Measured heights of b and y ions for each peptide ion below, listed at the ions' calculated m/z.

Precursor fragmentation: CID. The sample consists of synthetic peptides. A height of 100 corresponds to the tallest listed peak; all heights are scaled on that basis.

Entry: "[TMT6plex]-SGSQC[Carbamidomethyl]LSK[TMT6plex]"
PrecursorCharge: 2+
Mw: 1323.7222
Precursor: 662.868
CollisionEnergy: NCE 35
mz: [463.308,576.392,1008.535,376.276,749.345,589.314,736.422,949.461,862.429,864.481,951.513,461.256,374.224,317.202,504.771,368.715,476.260]
int: [100,79,78,72,70,60,60,59,52,36,32,28,26,23,9,7,7]
label: ["y2","y3","y7","y1","b5","b4","y4","b7","b6","y5","y6","b3","b2","b1","y7++","y4++","y6++"]

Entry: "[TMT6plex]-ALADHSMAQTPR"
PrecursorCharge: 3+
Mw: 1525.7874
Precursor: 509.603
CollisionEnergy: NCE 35
mz: [369.211,412.727,600.355,790.388,572.315,703.356,464.227,478.247,501.278,577.795,373.219,485.328,676.845,272.172,628.319,737.414,175.119,395.697,513.766,521.740]
int: [100,100,94,69,66,66,51,31,20,17,11,11,11,6,6,6,3,3,3,3]
label: ["b5++","b6++","b4","y7","y5","y6","y8++","b7++","y4","b9++","y3","b3","b11++","y2","b10++","b5","y1","y7++","b8++","y9++"]

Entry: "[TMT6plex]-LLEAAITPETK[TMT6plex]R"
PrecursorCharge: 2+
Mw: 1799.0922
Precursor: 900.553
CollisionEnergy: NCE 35
mz: [727.455,859.520,840.539,585.381,960.568,656.418,1215.726,941.587,1073.652,1144.689,633.424,1457.853,343.254,1344.768,456.338,813.498,608.367,1167.682,729.430,1625.988,762.467,532.377,572.848,672.888,537.329,1038.640]
int: [100,84,79,77,69,61,58,49,48,45,36,36,35,35,34,23,16,15,14,11,6,5,4,3,2,1]
label: ["b5","y5","b6","b3","y6","b4","y9","b7","y7","y8","y3","y11","b1","y10","b2","b11++","y9++","b9","y11++","b11","y4","y2","y8++","y10++","y7++","b8"]

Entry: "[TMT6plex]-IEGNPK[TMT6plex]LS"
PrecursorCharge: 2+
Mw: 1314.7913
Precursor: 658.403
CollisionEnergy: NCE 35
mz: [605.882,549.340,576.392,643.361,673.445,844.509,973.552,472.297,343.254,529.318,487.279,787.488]
int: [100,57,54,29,29,29,29,23,17,9,3,3]
label: ["b7++","b6++","y3","b4","y4","y6","y7","b2","b1","b3","y7++","y5"]

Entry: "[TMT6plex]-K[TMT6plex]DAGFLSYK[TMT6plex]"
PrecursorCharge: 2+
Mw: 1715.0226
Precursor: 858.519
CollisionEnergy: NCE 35
mz: [702.455,1014.582,626.371,1129.609,587.428,376.276,539.339,739.455,977.582,1090.666,773.492,943.545,830.514,1177.698,1340.761,489.295,589.353,886.524,415.760,545.837,670.884]
int: [100,75,28,25,23,22,22,18,18,18,15,13,10,10,8,5,5,5,3,3,2]
label: ["b2","y7","y3","y8","b1","y1","y2","y4","b5","b6","b3","y6","b4","b7","b8","b5++","b7++","y5","b4++","b6++","b8++"]

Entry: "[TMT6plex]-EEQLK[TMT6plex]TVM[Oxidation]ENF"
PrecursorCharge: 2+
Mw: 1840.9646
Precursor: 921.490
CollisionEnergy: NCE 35
mz: [838.950,643.890,781.929,594.355,717.407,1086.656,729.398,543.832,488.255,616.314,1286.772,359.213,1113.581,1354.724,1187.704,556.207,557.294,756.323,1226.665,1483.766,655.276,742.387,1433.807,409.172]
int: [100,84,69,32,29,20,19,18,17,15,15,8,8,8,7,6,4,4,4,4,3,2,2,1]
label: ["b10++","b7++","b9++","b6++","b8++","b5","b4","b5++","b2","b3","b7","b1","y7","y9","b6","y4","y7++","y6","y8","y10","y5","y10++","b8","y3"]